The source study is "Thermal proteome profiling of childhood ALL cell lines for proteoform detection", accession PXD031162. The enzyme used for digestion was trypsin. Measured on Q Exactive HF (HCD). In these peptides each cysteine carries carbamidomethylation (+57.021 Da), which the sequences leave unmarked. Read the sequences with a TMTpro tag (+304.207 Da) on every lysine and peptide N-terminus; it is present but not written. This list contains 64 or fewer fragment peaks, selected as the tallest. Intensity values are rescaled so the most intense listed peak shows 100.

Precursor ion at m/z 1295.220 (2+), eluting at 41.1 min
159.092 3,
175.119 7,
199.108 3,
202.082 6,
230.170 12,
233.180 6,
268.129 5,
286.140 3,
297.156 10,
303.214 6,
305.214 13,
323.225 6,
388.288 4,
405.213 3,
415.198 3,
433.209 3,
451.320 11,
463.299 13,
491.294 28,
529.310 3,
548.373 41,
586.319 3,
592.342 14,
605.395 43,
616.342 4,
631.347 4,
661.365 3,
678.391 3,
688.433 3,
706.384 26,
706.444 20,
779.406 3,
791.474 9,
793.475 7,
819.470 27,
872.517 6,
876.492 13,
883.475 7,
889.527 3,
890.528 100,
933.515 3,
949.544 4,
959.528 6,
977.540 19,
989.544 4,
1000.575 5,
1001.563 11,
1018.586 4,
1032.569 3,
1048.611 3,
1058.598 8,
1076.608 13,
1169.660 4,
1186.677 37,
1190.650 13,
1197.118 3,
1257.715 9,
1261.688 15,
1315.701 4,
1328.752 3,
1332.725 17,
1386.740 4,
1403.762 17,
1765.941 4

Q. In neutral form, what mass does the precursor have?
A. 2588.425 Da [(m/z − 1.00728) × 2].

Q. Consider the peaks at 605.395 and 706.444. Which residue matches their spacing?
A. The spacing of 101.049 matches threonine (T), whose residue mass is 101.048.

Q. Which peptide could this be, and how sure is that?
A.
#1 WTNLGTVNAAAPAQPSTGPK (0.99)

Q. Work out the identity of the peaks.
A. 451.320 = y1, 548.373 = y2, 605.395 = y3, 706.444 = y4, 793.475 = y5, 890.528 = y6, 1018.586 = y7, 1186.677 = y9, 1257.715 = y10, 1328.752 = y11, 491.294 = b1, 592.342 = b2, 706.384 = b3, 819.470 = b4, 876.492 = b5, 977.540 = b6, 1076.608 = b7, 1190.650 = b8, 1261.688 = b9, 1332.725 = b10, 1403.762 = b11, 688.433 = y4-H2O, 872.517 = y6-H2O, 1000.575 = y7-H2O, 1001.563 = y7-NH3, 1169.660 = y9-NH3, 959.528 = b6-H2O, 1058.598 = b7-H2O, 1315.701 = b10-NH3, 1386.740 = b11-NH3, 463.299 = a1, 678.391 = a3, 791.474 = a4, 949.544 = a6, 1048.611 = a7, 268.129 = internal PST-H2O, 286.140 = internal PST, 297.156 = internal PAQ, 159.092 = immonium W, 305.214 = tag ion